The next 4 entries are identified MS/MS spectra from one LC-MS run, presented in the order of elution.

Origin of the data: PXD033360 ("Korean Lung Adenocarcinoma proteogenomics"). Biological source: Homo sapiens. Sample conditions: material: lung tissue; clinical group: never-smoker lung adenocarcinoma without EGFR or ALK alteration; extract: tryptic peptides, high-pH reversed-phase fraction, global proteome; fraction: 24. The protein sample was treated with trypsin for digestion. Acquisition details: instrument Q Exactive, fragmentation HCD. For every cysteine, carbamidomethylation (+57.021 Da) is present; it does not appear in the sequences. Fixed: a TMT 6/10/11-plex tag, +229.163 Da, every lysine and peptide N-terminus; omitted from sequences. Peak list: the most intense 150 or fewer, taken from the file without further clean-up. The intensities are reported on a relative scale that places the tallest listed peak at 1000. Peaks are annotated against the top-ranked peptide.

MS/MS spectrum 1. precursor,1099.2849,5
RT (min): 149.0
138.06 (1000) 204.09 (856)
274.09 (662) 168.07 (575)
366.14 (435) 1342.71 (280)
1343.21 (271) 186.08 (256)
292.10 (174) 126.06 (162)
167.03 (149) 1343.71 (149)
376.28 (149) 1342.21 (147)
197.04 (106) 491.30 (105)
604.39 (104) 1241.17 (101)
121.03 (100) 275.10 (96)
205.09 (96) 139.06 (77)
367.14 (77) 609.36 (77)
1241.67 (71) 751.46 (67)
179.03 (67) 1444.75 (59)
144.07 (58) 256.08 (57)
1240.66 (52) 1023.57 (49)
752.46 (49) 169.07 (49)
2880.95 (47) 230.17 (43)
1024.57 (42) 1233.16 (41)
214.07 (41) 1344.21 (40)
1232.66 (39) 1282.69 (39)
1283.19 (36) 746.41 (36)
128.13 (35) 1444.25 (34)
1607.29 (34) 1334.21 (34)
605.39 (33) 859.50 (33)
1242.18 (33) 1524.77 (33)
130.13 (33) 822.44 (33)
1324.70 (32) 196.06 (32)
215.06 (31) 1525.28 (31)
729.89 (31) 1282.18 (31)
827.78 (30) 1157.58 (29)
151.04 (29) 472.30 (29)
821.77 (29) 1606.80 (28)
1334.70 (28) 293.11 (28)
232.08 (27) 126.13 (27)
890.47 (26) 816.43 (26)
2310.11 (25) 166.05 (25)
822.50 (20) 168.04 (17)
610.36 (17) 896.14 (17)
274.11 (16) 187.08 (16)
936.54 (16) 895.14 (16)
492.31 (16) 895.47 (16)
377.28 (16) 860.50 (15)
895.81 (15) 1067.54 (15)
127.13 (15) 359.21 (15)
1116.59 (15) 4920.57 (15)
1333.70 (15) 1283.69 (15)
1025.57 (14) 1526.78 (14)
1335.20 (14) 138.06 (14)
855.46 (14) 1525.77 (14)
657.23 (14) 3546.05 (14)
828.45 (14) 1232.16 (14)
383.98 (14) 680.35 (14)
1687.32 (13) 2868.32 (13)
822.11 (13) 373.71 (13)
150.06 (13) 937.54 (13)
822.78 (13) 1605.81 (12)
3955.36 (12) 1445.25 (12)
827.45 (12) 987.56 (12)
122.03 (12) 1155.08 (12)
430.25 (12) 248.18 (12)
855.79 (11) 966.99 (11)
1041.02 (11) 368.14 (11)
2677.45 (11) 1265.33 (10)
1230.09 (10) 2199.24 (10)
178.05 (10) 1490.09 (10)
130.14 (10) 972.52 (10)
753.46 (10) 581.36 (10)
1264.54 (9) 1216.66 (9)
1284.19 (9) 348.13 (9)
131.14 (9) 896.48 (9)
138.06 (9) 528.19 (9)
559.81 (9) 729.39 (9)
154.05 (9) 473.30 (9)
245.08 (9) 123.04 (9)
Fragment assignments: 376.28 y1 +K, 491.30 y2 +D, 604.39 y3 +L, 751.46 y4 +F, 936.54 y6 +NA, 1023.57 y7 +S, 359.21 b1 +E, 472.30 b2 +L, 609.36 b3 +H, 746.41 b4 +H, 373.71 b4^2+, 859.50 b5 +L, 430.25 b5^2+, 987.56 b6 +Q, 1116.59 b7 +E, 138.06 ox HexNAc fragment, 144.07 ox HexNAc fragment, 168.07 ox HexNAc-2H2O, 186.08 ox HexNAc-H2O, 204.09 ox HexNAc, 366.14 ox HexHexNAc, 827.45 Y0^3+, 895.14 Y1^3+, 1240.66 Y0^2+, 1342.21 Y1^2+, 1524.77 Y3^2+, 1605.81 Y4^2+, 230.17 cleaved tag, 126.13 tag reporter, 127.13 tag reporter, 128.13 tag reporter, 130.13 tag reporter, 130.14 tag reporter, 131.14 tag reporter, 139.06 ox HexNAc fragment iso1, 169.07 ox HexNAc-2H2O iso1, 187.08 ox HexNAc-H2O iso1, 205.09 ox HexNAc iso1, 367.14 ox HexHexNAc iso1, 368.14 ox HexHexNAc iso2, 377.28 y1 iso1, 473.30 b2 iso1, 492.31 y2 iso1, 605.39 y3 iso1, 610.36 b3 iso1, 752.46 y4 iso1, 753.46 y4 iso2, 827.78 Y0^3+ iso1, 860.50 b5 iso1, 895.47 Y1^3+ iso1, 895.81 Y1^3+ iso2, 896.14 Y1^3+ iso3, 937.54 y6 iso1, 1024.57 y7 iso1, 1025.57 y7 iso2, 1241.17 Y0^2+ iso1, 1241.67 Y0^2+ iso2, 1242.18 Y0^2+ iso3, 1342.71 Y1^2+ iso1, 1343.21 Y1^2+ iso2, 1343.71 Y1^2+ iso3, 1525.28 Y3^2+ iso1
Proposed peptides:
#1 ELHHLQEQNVSNAFLDK with an N-glycan of about 3010 Da, composition not settled, taking the precursor as the M+2 isotope peak (confidence 90%)

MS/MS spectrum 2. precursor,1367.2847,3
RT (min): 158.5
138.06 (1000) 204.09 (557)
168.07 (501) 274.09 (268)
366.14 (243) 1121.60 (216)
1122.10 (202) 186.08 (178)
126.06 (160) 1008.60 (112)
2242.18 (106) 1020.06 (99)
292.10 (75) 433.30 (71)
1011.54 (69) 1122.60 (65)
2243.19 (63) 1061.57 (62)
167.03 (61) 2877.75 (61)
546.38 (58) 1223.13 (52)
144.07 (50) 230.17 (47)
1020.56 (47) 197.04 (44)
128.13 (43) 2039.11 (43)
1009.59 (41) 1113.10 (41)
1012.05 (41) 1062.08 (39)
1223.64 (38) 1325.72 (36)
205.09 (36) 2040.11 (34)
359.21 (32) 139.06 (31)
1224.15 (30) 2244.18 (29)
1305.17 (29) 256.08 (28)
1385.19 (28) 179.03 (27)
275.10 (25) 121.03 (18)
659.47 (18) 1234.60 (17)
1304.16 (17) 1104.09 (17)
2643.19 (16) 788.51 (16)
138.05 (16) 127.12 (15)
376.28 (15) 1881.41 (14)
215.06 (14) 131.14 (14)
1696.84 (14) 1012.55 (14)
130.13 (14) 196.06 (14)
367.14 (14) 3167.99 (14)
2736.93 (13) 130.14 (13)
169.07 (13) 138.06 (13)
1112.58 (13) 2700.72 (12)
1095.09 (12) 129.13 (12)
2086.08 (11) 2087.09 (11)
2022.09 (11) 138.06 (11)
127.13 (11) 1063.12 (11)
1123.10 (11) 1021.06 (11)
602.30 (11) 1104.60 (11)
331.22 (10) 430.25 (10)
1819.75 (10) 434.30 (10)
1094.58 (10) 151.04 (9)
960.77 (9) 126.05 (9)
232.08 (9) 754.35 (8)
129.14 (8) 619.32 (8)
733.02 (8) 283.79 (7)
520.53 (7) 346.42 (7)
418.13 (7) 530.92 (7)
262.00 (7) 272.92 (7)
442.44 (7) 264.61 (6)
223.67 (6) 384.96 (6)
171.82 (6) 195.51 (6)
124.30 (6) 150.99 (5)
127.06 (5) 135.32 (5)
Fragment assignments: 376.28 y1 +K, 433.30 y2 +G, 546.38 y3 +L, 659.47 y4 +I, 788.51 y5 +E, 1008.60 y7 +GY, 1325.72 y10 +TTD, 359.21 b1 +E, 430.25 b2 +A, 331.22 a1, 138.06 ox HexNAc fragment, 144.07 ox HexNAc fragment, 168.07 ox HexNAc-2H2O, 186.08 ox HexNAc-H2O, 204.09 ox HexNAc, 366.14 ox HexHexNAc, 1020.06 Y0^2+, 1121.60 Y1^2+, 1223.13 Y2^2+, 1304.16 Y3^2+, 1385.19 Y4^2+, 2039.11 Y0, 2242.18 Y1, 230.17 cleaved tag, 127.12 tag reporter, 127.13 tag reporter, 128.13 tag reporter, 129.13 tag reporter, 129.14 tag reporter, 130.13 tag reporter, 130.14 tag reporter, 131.14 tag reporter, 139.06 ox HexNAc fragment iso1, 169.07 ox HexNAc-2H2O iso1, 205.09 ox HexNAc iso1, 367.14 ox HexHexNAc iso1, 434.30 y2 iso1, 1009.59 y7 iso1, 1020.56 Y0^2+ iso1, 1021.06 Y0^2+ iso2, 1122.10 Y1^2+ iso1, 1122.60 Y1^2+ iso2, 1123.10 Y1^2+ iso3, 1223.64 Y2^2+ iso1, 1224.15 Y2^2+ iso2, 2040.11 Y0 iso1, 2243.19 Y1 iso1, 2244.18 Y1 iso2
Proposed peptides:
#1 EAGNITTDGYEILGK plus an N-glycan near 2061 Da; its composition is open (confidence 90%)

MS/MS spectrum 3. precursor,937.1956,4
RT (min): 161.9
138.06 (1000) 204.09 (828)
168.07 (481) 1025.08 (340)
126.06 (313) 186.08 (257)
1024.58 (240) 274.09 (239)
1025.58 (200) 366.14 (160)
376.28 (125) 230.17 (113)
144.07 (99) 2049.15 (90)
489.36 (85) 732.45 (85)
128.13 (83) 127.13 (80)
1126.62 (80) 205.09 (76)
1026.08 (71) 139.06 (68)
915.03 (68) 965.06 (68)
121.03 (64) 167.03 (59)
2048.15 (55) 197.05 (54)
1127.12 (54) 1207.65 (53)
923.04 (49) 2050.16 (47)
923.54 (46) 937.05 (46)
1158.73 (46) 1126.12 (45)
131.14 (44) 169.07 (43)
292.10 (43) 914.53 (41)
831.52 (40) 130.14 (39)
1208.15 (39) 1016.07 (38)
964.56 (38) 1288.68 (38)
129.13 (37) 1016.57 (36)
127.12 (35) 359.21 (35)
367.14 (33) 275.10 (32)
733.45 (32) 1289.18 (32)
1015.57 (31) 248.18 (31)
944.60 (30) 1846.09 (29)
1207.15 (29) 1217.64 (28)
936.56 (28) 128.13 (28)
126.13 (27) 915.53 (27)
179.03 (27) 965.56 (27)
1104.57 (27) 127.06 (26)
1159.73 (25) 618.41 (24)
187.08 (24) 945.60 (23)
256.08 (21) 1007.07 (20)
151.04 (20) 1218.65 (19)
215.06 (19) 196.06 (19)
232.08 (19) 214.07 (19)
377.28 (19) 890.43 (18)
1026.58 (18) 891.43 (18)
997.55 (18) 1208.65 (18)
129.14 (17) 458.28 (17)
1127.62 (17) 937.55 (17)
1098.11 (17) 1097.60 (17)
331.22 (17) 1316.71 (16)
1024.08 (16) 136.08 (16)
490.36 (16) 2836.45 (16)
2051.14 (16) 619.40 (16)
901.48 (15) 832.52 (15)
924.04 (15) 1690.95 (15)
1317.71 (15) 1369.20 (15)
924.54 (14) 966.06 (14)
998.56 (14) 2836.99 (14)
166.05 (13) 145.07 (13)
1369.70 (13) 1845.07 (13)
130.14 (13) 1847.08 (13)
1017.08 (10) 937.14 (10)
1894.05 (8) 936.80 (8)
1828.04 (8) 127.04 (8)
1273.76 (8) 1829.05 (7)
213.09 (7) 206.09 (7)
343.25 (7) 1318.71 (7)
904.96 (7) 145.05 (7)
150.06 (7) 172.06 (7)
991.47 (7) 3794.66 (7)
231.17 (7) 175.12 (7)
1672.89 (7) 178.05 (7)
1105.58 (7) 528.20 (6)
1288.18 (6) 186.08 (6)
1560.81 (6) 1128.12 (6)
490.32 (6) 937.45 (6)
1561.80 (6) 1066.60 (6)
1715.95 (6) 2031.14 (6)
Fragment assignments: 376.28 y1 +K, 489.36 y2 +L, 618.41 y3 +E, 732.45 y4 +N, 831.52 y5 +V, 944.60 y6 +L, 1158.73 y8 +TL, 359.21 b1 +E, 458.28 b2 +V, 901.48 b6, 997.55 b7-17, 331.22 a1, 138.06 ox HexNAc fragment, 144.07 ox HexNAc fragment, 168.07 ox HexNAc-2H2O, 186.08 ox HexNAc-H2O, 204.09 ox HexNAc, 366.14 ox HexHexNAc, 923.04 Y0^2+, 1024.58 Y1^2+, 1097.60 Y1+Fuc^2+, 1126.12 Y2^2+, 1207.15 Y3^2+, 1369.20 Y5^2+, 1845.07 Y0, 2048.15 Y1, 230.17 cleaved tag, 126.13 tag reporter, 127.12 tag reporter, 127.13 tag reporter, 128.13 tag reporter, 128.13 tag reporter, 129.13 tag reporter, 129.14 tag reporter, 130.14 tag reporter, 130.14 tag reporter, 131.14 tag reporter, 139.06 ox HexNAc fragment iso1, 145.07 ox HexNAc fragment iso1, 169.07 ox HexNAc-2H2O iso1, 187.08 ox HexNAc-H2O iso1, 205.09 ox HexNAc iso1, 206.09 ox HexNAc iso2, 231.17 cleaved tag iso1, 367.14 ox HexHexNAc iso1, 377.28 y1 iso1, 490.36 y2 iso1, 619.40 y3 iso1, 733.45 y4 iso1, 832.52 y5 iso1, 923.54 Y0^2+ iso1, 924.04 Y0^2+ iso2, 924.54 Y0^2+ iso3, 945.60 y6 iso1, 1025.08 Y1^2+ iso1, 1025.58 Y1^2+ iso2, 1026.08 Y1^2+ iso3, 1098.11 Y1+Fuc^2+ iso1, 1126.62 Y2^2+ iso1, 1127.12 Y2^2+ iso2, 1127.62 Y2^2+ iso3, 1159.73 y8 iso1, 1207.65 Y3^2+ iso1, 1208.15 Y3^2+ iso2, 1208.65 Y3^2+ iso3, 1369.70 Y5^2+ iso1, 2049.15 Y1 iso1, 2050.16 Y1 iso2, 2051.14 Y1 iso3
Proposed peptides:
#1 EVNDTLLVNELK with an N-glycan of about 1899 Da, composition not settled, taking the precursor as the M+2 isotope peak (confidence 90%)

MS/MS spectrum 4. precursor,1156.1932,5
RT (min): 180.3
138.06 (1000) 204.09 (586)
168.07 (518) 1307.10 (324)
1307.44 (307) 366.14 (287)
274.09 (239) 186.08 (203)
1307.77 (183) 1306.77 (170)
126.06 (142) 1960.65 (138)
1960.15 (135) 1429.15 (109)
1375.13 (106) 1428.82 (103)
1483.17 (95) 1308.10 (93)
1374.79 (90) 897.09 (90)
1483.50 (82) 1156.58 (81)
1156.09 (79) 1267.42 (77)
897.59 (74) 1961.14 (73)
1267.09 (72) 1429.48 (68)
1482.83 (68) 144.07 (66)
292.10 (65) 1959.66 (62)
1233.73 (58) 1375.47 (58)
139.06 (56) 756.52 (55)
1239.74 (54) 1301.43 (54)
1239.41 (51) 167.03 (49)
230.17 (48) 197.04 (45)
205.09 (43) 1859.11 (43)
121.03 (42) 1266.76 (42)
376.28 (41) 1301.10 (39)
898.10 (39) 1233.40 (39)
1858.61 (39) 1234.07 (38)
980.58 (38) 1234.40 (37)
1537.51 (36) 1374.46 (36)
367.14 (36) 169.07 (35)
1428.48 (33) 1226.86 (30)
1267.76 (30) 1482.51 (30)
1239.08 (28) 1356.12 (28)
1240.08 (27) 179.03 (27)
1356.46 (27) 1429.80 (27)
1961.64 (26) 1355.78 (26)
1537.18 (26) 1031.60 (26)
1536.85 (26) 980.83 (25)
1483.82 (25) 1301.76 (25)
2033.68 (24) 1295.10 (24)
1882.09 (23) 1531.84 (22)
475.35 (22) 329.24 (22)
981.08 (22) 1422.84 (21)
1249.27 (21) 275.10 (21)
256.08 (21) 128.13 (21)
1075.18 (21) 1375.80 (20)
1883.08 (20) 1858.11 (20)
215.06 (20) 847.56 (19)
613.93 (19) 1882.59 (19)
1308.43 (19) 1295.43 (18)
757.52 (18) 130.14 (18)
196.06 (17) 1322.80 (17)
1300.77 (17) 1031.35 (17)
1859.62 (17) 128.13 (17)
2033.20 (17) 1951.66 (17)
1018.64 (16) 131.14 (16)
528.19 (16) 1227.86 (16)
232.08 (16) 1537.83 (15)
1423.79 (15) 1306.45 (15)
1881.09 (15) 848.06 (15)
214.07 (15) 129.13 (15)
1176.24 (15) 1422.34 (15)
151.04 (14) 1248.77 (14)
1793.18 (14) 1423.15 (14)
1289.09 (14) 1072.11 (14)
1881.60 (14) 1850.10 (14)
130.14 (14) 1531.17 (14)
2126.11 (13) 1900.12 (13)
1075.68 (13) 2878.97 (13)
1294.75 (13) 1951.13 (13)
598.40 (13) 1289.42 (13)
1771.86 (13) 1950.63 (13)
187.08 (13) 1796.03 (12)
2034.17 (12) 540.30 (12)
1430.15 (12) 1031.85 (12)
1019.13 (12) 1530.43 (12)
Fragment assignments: 376.28 y1 +K, 475.35 y2 +V, 756.52 y5 +PAI, 1226.86 y7 +LK, 613.93 y7^2+, 847.56 y11^2+, 1793.18 y12 +V, 897.09 y12^2+, 598.40 y12^3+, 1018.64 y14^2+ +QD, 1075.18 y15^2+ +L, 1248.77 y18^2+ +FTV, 329.24 b1 +V, 138.06 ox HexNAc fragment, 144.07 ox HexNAc fragment, 168.07 ox HexNAc-2H2O, 186.08 ox HexNAc-H2O, 204.09 ox HexNAc, 274.09 ox NeuAc-H2O, 292.10 ox NeuAc, 366.14 ox HexHexNAc, 528.19 ox Hex2HexNAc, 1239.08 Y0^3+, 1306.77 Y1^3+, 1374.46 Y2^3+, 1423.15 Y2+Fuc^3+, 1428.48 Y3^3+, 1482.51 Y4^3+, 1858.11 Y0^2+, 1959.66 Y1^2+, 230.17 cleaved tag, 128.13 tag reporter, 128.13 tag reporter, 129.13 tag reporter, 130.14 tag reporter, 130.14 tag reporter, 131.14 tag reporter, 139.06 ox HexNAc fragment iso1, 169.07 ox HexNAc-2H2O iso1, 187.08 ox HexNAc-H2O iso1, 205.09 ox HexNAc iso1, 275.10 ox NeuAc-H2O iso1, 367.14 ox HexHexNAc iso1, 757.52 y5 iso1, 848.06 y11^2+ iso1, 897.59 y12^2+ iso1, 898.10 y12^2+ iso2, 1019.13 y14^2+ iso1, 1075.68 y15^2+ iso1, 1227.86 y7 iso1, 1239.41 Y0^3+ iso1, 1239.74 Y0^3+ iso2, 1240.08 Y0^3+ iso3, 1249.27 y18^2+ iso1, 1307.10 Y1^3+ iso1, 1307.44 Y1^3+ iso2, 1307.77 Y1^3+ iso3, 1374.79 Y2^3+ iso1, 1375.13 Y2^3+ iso2, 1375.47 Y2^3+ iso3, 1428.82 Y3^3+ iso1, 1429.15 Y3^3+ iso2, 1429.48 Y3^3+ iso3, 1482.83 Y4^3+ iso1, 1483.17 Y4^3+ iso2, 1483.50 Y4^3+ iso3, 1858.61 Y0^2+ iso1, 1859.11 Y0^2+ iso2, 1859.62 Y0^2+ iso3, 1960.15 Y1^2+ iso1, 1960.65 Y1^2+ iso2, 1961.14 Y1^2+ iso3
Proposed peptides:
#1 VSN[+2059.7349]QTLSLFFTVLQDVPVRDLKPAIVK selected as M+2 (confidence 90%)
Chemical formula: C243[13C]12H420N43[15N]3O102
Calculated mass: 5773.9406 Da
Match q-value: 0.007
Protein's organism: Homo sapiens
Residues whose order the peaks leave open: S2-F9, F10-V12, Q14-D15, P17-D20, L21-K22, P23-I25